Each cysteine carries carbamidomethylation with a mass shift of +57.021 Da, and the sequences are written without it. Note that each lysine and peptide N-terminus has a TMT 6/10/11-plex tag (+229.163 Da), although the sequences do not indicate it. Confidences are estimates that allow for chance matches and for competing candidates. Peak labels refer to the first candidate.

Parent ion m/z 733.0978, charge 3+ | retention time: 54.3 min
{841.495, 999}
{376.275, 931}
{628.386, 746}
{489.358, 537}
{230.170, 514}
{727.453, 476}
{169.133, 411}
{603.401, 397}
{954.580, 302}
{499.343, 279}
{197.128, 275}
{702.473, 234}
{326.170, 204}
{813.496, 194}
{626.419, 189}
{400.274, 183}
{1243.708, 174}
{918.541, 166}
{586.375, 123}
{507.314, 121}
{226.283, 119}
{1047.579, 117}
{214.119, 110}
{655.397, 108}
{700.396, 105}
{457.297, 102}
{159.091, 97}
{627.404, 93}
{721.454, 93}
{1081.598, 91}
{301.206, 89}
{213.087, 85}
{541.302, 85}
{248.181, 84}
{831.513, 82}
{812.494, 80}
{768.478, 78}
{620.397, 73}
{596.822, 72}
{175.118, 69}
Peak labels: 169.133 int PV-28, 197.128 int PV, 214.119 int VN, 230.170 tag ion, 301.206 b(1), 326.170 int PVE, 376.275 y(1), 400.274 b(2), 489.358 y(2), 499.343 b(3), 586.375 y(3)-17, 603.401 y(3), 628.386 b(4), 702.473 y(4), 727.453 b(5), 813.496 y(5)-18, 831.513 y(5), 841.495 b(6), 918.541 y(6), 954.580 b(7), 1047.579 y(7), 1243.708 y(9)
Candidate: AVVEVNIPVESEVNLK
Match confidence: near certain
Alternative assignments: none
Modified residues: only the fixed ones; Mass error: -2.5 ppm; Matched intensity: 81%; Bonds covered: 14 of 15; Protein's organism: Homo sapiens; Neutral mass: 2196.272 Da

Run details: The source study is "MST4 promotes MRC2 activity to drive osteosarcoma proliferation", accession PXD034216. The material is from Homo sapiens. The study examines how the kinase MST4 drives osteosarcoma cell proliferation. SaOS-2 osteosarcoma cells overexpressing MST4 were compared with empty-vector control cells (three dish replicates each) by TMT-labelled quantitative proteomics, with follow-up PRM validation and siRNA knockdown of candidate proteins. Experimental condition: strain: SaOS-2; material: osteosarcoma cells; tmt mix: MST4 overexpression and empty vector control, three replicates each. Protease used: trypsin. Instrument used: Orbitrap Fusion. Fragmentation used: HCD.